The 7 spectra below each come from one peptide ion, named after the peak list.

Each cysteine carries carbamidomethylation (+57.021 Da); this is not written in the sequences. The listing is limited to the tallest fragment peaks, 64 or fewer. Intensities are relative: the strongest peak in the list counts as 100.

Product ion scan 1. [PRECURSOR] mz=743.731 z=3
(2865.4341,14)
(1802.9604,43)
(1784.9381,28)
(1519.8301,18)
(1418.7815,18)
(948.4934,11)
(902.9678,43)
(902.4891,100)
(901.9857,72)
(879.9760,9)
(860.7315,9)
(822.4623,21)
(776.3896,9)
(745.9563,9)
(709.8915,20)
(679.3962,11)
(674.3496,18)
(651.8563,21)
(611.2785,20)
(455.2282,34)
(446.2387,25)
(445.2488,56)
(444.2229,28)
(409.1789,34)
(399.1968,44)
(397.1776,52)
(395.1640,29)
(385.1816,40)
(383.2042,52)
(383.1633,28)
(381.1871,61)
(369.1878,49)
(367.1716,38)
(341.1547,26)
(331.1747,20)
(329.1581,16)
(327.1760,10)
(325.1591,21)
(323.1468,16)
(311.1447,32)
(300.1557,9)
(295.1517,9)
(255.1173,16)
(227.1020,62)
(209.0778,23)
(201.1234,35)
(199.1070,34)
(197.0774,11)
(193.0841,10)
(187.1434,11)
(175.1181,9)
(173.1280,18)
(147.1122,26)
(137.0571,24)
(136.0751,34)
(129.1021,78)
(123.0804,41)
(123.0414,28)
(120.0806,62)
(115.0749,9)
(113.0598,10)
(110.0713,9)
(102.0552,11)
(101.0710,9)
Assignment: LSPEPWTPETGLVTDAFKLK
How sure: 90%
Other contenders: none
PTMs: none
Elemental formula: C104H161N23O31
Cleavages seen: 6 of 19
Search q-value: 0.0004
Residues whose order the peaks leave open: L1-S2, P3-E4, P5-W6, P8-V13, T14-L19
Fragment matches:
| m/z | ion |
|---|---|
| 147.1122 | y1 |
| 822.4623 | y7 |
| 1418.7815 | y13 |
| 709.8915 | y13^2 |
| 1519.8301 | y14 |
| 1802.9604 | y16 |
| 901.9857 | y16^2 |
| 201.1234 | b2 |
| 129.1021 | y1-H2O |
| 1784.9381 | y16-H2O |
| 173.1280 | a2 |
| 611.2785 | internal PEPWT |
| 102.0552 | imm E |
| 120.0806 | imm F |
| 902.4891 | y16^2 13C |

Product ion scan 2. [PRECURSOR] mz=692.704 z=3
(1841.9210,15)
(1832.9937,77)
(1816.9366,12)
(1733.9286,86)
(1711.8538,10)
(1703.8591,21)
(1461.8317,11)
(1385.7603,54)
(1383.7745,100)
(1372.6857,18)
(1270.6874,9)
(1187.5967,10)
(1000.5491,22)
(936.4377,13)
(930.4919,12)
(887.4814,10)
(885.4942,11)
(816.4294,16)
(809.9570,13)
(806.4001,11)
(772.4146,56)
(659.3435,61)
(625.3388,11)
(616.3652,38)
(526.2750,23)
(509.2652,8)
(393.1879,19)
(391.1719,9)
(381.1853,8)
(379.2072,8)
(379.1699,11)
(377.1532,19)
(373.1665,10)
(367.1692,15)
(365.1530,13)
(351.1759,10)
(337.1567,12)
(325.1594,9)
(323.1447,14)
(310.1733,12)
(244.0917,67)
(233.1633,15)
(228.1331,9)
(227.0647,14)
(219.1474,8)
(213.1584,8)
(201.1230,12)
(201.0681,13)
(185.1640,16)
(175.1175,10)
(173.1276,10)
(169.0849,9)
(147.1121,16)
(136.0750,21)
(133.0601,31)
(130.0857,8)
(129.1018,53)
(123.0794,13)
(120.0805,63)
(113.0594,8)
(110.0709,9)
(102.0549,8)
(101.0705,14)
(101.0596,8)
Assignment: DQVDSAVQELLQLKAQYK
How sure: 90%
Other contenders: none
PTMs: none
Elemental formula: C91H150N24O31
Cleavages seen: 6 of 17
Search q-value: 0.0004
From protein: Bifunctional glutamate/proline--tRNA ligase (Eprs1, Q8CGC7)
Residues whose order the peaks leave open: D1-Q2, S5-K14, A15-Q16
Fragment matches:
| m/z | ion |
|---|---|
| 147.1121 | y1 |
| 310.1733 | y2 |
| 509.2652 | y4 |
| 809.9570 | y14^2 |
| 1733.9286 | y15 |
| 1832.9937 | y16 |
| 244.0917 | b2 |
| 129.1018 | y1-H2O |
| 130.0857 | y1-NH3 |
| 227.0647 | b2-NH3 |
| 373.1665 | internal VDSA |
| 101.0705 | imm Q |
| 102.0549 | imm E |
| 136.0750 | imm Y |

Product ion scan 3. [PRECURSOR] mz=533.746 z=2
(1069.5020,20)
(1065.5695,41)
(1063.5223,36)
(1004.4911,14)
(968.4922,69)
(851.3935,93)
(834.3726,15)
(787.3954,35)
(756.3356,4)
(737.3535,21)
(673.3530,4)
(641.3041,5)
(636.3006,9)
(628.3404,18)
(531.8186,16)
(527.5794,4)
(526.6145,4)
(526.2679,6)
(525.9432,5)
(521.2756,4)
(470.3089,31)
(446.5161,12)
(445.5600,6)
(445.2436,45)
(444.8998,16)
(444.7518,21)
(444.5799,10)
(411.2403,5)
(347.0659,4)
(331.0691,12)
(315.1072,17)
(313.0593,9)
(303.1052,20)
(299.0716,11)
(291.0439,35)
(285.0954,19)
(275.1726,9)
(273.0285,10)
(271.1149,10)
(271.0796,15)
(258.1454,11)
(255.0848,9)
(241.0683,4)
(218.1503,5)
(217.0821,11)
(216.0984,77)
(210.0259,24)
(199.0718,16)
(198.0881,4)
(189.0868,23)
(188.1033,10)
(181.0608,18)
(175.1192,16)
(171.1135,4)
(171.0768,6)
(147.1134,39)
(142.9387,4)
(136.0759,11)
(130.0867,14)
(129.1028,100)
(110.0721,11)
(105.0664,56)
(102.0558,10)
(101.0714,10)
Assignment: SQNTDM[Oxidation]VQK
How sure: 99%
Other contenders: none
PTMs: oxidation on M6
Elemental formula: C41H71N13O18S
Cleavages seen: 6 of 8
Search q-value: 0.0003
Residues whose order the peaks leave open: S1-Q2, M6-V7
Fragment matches:
| m/z | ion |
|---|---|
| 147.1134 | y1 |
| 275.1726 | y2 |
| 521.2756 | y4 |
| 636.3006 | y5 |
| 737.3535 | y6 |
| 851.3935 | y7 |
| 216.0984 | b2 |
| 129.1028 | y1-H2O |
| 130.0867 | y1-NH3 |
| 258.1454 | y2-NH3 |
| 673.3530 | y6-CH4SO |
| 787.3954 | y7-CH4SO |
| 834.3726 | y7-NH3 |
| 198.0881 | b2-H2O |
| 199.0718 | b2-NH3 |
| 188.1033 | a2 |
| 101.0714 | imm Q |

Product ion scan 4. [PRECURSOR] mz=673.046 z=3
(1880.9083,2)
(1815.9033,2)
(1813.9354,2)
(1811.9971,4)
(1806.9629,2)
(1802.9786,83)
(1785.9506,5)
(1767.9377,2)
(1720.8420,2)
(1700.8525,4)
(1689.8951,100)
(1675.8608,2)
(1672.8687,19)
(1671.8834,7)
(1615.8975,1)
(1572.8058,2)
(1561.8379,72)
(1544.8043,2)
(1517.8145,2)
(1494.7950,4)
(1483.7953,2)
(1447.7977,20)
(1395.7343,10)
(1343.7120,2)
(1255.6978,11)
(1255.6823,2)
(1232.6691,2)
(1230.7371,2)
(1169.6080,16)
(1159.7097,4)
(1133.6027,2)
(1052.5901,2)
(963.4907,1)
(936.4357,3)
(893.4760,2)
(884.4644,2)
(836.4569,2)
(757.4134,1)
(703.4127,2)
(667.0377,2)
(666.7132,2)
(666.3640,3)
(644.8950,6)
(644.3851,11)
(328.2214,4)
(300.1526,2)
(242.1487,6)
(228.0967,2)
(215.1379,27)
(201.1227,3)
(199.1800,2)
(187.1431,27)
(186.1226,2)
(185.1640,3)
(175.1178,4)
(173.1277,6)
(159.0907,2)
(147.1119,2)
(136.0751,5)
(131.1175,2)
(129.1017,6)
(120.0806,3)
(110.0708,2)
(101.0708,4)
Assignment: TLIQNCGASTIRLLTSLR
How sure: 90%
Other contenders: none
PTMs: only the fixed ones
Elemental formula: C85H153N27O27S
Cleavages seen: 8 of 17
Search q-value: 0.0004
Residues whose order the peaks leave open: T1-L2, S9-L17
Fragment matches:
| m/z | ion |
|---|---|
| 175.1178 | y1 |
| 1159.7097 | y10 |
| 1230.7371 | y11 |
| 644.3851 | y12^2 |
| 1447.7977 | y13 |
| 1561.8379 | y14 |
| 1689.8951 | y15 |
| 1802.9786 | y16 |
| 215.1379 | b2 |
| 328.2214 | b3 |
| 1544.8043 | y14-NH3 |
| 1671.8834 | y15-H2O |
| 1672.8687 | y15-NH3 |
| 1785.9506 | y16-NH3 |
| 893.4760 | y16-NH3^2 |
| 187.1431 | a2 |
| 667.0377 | precursor-H2O^3 |
| 173.1277 | internal SL-CO |
| 201.1227 | internal SL |
| 242.1487 | internal IQ |
| 101.0708 | imm Q |

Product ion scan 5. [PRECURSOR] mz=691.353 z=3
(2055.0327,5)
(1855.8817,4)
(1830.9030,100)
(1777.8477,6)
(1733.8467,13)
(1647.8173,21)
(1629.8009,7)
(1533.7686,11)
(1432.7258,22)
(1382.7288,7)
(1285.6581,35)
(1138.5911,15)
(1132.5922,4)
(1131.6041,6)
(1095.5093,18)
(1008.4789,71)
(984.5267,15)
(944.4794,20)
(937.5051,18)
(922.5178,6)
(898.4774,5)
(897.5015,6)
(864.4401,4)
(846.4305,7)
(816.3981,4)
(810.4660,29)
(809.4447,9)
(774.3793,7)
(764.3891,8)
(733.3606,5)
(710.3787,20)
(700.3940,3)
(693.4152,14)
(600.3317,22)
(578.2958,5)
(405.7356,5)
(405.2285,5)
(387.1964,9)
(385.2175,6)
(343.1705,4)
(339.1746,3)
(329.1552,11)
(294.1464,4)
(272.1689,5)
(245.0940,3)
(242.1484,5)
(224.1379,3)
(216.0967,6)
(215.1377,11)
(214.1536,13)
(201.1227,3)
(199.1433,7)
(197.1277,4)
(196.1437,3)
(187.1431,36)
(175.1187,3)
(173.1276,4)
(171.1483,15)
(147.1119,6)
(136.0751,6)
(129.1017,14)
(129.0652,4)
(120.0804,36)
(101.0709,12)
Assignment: VVSQYSSLLSPM[Oxidation]SVNAVM[Oxidation]K
How sure: 90%
Other contenders: none
PTMs: oxidation on M12 and oxidation on M18
Elemental formula: C89H150N22O30S2
Cleavages seen: 8 of 18
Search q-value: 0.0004
Residues whose order the peaks leave open: S3-L8, P11-M12, S13-V14, N15-V17
Fragment matches:
| m/z | ion |
|---|---|
| 147.1119 | y1 |
| 294.1464 | y2 |
| 578.2958 | y5 |
| 764.3891 | y7 |
| 1008.4789 | y9 |
| 1095.5093 | y10 |
| 199.1433 | b2 |
| 864.4401 | b8 |
| 129.1017 | y1-H2O |
| 700.3940 | y7-CH4SO |
| 944.4794 | y9-CH4SO |
| 1855.8817 | y17-H2O |
| 846.4305 | b8-H2O |
| 171.1483 | a2 |
| 101.0709 | imm Q |
| 136.0751 | imm Y |

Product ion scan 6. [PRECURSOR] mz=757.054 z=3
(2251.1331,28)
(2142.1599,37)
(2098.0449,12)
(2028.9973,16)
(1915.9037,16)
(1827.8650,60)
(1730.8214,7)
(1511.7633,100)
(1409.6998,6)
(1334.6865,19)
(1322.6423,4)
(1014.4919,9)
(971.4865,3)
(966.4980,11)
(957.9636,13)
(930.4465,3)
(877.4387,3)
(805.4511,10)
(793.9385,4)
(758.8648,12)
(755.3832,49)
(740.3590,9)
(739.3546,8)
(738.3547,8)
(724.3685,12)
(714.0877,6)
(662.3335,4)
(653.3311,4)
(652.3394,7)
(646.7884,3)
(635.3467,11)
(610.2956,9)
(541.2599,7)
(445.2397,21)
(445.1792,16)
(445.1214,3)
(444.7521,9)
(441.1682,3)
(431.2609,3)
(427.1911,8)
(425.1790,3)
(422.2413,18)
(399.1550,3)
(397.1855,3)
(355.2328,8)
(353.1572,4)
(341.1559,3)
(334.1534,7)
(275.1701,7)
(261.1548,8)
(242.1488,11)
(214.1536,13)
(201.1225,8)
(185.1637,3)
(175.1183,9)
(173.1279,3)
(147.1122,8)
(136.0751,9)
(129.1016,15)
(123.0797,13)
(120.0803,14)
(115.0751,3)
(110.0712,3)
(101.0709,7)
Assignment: QLLSPSSFSPSATPSQKYTSR
How sure: 90%
Other contenders: none
PTMs: none
Elemental formula: C99H157N27O34
Cleavages seen: 7 of 20
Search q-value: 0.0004
From protein: DNA polymerase alpha subunit B (Pola2, P33611)
Residues whose order the peaks leave open: Q1-L2, S6-F8, S9-T13, P14-S20
Fragment matches:
| m/z | ion |
|---|---|
| 175.1183 | y1 |
| 966.4980 | y8 |
| 1409.6998 | y13 |
| 1730.8214 | y16 |
| 1827.8650 | y17 |
| 957.9636 | y18^2 |
| 1014.4919 | y19^2 |
| 242.1488 | b2 |
| 355.2328 | b3 |
| 653.3311 | y12-NH3^2 |
| 930.4465 | b9-NH3 |
| 101.0709 | a1 |
| 214.1536 | a2 |
| 541.2599 | internal PSATPS |
| 120.0803 | imm F |
| 136.0751 | imm Y |

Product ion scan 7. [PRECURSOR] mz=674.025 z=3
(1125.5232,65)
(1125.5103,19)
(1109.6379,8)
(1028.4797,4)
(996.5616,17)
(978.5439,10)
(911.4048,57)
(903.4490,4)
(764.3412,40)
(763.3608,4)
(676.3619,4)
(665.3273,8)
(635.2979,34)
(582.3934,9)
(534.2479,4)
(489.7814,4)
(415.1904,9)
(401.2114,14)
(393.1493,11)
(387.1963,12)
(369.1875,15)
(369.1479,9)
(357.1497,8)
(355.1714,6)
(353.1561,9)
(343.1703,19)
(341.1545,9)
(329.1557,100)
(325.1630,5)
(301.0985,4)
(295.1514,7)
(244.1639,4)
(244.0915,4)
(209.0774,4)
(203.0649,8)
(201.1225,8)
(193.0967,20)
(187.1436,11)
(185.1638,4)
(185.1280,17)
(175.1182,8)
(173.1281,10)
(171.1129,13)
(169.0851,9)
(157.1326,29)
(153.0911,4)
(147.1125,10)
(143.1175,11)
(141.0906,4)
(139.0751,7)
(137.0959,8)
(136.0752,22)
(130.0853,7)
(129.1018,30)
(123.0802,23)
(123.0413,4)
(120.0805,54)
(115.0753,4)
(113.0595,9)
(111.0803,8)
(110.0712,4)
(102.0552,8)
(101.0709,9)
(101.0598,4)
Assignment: ALGVKLPETSLFETEETR
How sure: 90%
Other contenders: none
PTMs: none
Elemental formula: C89H146N22O31
Cleavages seen: 8 of 17
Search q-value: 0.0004
From protein: Lysine--tRNA ligase (Kars1, Q99MN1)
Residues whose order the peaks leave open: A1-L2, G3-L6, P7-S10, E15-T17
Fragment matches:
| m/z | ion |
|---|---|
| 175.1182 | y1 |
| 534.2479 | y4 |
| 635.2979 | y5 |
| 764.3412 | y6 |
| 911.4048 | y7 |
| 185.1280 | b2 |
| 582.3934 | b6 |
| 996.5616 | b10 |
| 1109.6379 | b11 |
| 387.1963 | y3-H2O |
| 978.5439 | b10-H2O |
| 489.7814 | b10-H2O^2 |
| 157.1326 | a2 |
| 102.0552 | imm E |
| 120.0805 | imm F |

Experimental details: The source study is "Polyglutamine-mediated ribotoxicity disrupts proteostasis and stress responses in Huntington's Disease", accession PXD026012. The study covers Homo sapiens and Mus musculus. Protease for the digest: trypsin. Note that fragments of known charge are reported as if singly charged.